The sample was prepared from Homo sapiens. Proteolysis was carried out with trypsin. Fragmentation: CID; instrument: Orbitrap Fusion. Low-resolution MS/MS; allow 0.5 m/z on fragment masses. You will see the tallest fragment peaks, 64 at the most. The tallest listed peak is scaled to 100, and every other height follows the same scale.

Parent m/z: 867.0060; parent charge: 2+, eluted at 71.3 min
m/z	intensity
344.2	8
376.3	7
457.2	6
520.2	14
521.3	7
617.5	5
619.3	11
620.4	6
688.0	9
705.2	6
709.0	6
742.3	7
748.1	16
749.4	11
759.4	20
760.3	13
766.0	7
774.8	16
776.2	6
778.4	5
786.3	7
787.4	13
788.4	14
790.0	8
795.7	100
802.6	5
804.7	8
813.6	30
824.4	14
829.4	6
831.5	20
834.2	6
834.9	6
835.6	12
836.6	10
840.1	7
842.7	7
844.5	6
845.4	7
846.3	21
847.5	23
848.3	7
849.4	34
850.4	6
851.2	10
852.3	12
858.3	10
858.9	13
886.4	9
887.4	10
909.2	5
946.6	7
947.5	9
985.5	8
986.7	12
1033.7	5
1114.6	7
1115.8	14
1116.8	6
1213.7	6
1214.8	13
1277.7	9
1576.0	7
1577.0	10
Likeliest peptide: (tmt)-NIC(cam)K(ac)VVEVGSK(tmt), probability 99%
PTMs: a TMT 6/10/11-plex tag on the N-terminus, carbamidomethylation on C3, acetylation on K4 and a TMT 6/10/11-plex tag on K11 | Elemental formula: C70[13C]8H135N17[15N]2O22S | Theoretical neutral mass: 1731.9959 Da | Precursor error: +0.9 ppm | Bonds covered: 9 of 10 | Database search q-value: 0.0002 | Protein match: Pyruvate kinase PKM (PKM, P14618) | Taxon: Homo sapiens | Observed mass: 1731.997 Da | Order not fixed by the main ion series: G9-S10
Peaks accounted for: 344.2 b1, 376.3 y1, 457.2 b2, 520.2 y3, 617.5 b3, 619.3 y4, 759.4 a4, 787.4 b4, 829.4 y6-18, 847.5 y6, 858.3 prec-18^2, 858.9 prec-17^2, 886.4 b5, 946.6 y7, 985.5 b6, 1114.6 b7, 1213.7 b8